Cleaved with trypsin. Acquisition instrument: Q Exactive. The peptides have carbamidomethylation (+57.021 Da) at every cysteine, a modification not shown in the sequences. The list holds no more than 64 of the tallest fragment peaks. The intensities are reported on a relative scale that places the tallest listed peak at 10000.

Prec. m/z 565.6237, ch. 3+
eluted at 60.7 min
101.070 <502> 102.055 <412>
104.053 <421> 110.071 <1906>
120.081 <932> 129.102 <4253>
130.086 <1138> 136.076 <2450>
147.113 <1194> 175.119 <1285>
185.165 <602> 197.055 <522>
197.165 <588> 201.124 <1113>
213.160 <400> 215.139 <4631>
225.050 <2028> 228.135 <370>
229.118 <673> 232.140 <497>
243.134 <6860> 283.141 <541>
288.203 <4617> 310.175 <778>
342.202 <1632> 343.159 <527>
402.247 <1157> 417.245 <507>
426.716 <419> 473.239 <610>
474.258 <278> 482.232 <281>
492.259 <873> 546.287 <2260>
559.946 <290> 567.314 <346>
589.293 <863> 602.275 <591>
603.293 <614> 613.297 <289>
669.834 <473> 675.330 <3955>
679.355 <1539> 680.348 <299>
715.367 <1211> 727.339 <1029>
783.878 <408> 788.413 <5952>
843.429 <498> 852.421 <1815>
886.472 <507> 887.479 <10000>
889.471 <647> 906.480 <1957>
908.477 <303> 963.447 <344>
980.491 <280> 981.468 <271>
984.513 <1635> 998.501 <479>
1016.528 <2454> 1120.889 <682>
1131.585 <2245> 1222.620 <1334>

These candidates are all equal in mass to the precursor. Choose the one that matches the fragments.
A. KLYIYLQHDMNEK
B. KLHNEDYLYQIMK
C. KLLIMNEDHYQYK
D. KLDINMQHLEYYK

D.

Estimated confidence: secure, 99%
Matched peaks:
mz,ion
147.113,y1
310.175,y2
473.239,y3
602.275,y4
852.421,y6
426.716,y6^2
613.297,y9^2
669.834,y10^2
727.339,y11^2
783.878,y12^2
715.367,b6
843.429,b7
980.491,b8
1222.620,b10
129.102,y1-H2O
130.086,y1-NH3
963.447,y7-NH3
567.314,b5-NH3
482.232,b8-NH3^2
603.293,b10-NH3^2
559.946,precursor-NH3^3
343.159,internal DIN
101.070,Q immonium
102.055,E immonium
104.053,M immonium
110.071,H immonium
136.076,Y immonium
Probable second peptide in the scan: IVELEEELR, 2+, precursor 565.31. Ions: y1 175.119, b2 213.160, y2 288.203, b3 342.202, y3 417.245, y4 546.287, y5 675.330, y6 788.413, y8 1016.528